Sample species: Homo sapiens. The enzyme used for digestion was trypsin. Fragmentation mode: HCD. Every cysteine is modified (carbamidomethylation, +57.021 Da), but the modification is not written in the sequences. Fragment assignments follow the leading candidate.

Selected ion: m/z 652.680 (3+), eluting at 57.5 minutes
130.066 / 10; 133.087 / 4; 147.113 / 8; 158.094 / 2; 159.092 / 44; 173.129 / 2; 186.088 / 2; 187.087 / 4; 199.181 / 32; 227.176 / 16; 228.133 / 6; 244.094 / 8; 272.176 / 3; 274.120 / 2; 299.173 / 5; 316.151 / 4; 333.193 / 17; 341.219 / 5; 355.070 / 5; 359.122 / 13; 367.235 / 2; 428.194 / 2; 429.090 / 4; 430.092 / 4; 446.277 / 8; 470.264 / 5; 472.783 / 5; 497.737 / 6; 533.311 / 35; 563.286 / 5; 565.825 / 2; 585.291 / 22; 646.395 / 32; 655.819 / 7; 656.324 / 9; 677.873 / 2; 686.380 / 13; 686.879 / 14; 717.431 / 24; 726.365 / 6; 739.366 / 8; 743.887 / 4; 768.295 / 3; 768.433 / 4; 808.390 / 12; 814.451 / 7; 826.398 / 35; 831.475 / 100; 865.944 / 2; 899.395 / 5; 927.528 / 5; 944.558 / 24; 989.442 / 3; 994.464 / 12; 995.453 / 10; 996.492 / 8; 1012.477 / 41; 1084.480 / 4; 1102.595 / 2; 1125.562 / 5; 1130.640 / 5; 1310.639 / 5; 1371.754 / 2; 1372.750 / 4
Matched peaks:
y1: 147.113
internal NA-CO: 158.094
immonium W: 159.092
internal NA: 186.088
a2: 199.181
b2: 227.176
internal IN: 228.133
internal NE: 244.094
internal SW: 274.120
internal LNA: 299.173
y2: 333.193
b3: 341.219
internal NED: 359.122
internal PGSW: 428.194
y3: 446.277
b4: 470.264
y8++: 472.783
y4: 533.311
y9++: 565.825
b5: 585.291
y5: 646.395
y12++: 686.380
y12++ M+1: 686.879
y6: 717.431
b7: 739.366
y13++: 743.887
b8-H2O: 808.390
y7-NH3: 814.451
b8: 826.398
y7: 831.475
y8-NH3: 927.528
y8: 944.558
b9-H2O: 994.464
b9-NH3: 995.453
b9: 1012.477
b10: 1125.562
y9: 1130.640
b12: 1310.639
y12: 1371.754
Sequence: LINEDPGSWLNAISIWK
Conf.: 99%
Mods: none | Elemental formula: C91H138N22O26 | Source protein: U6 snRNA (guanine-N(2))-methyltransferase THUMPD2 (THUMPD2, Q9BTF0) | Protein positions: 97-113 | Protein's organism: Homo sapiens | Residues whose order the peaks leave open: P6-G7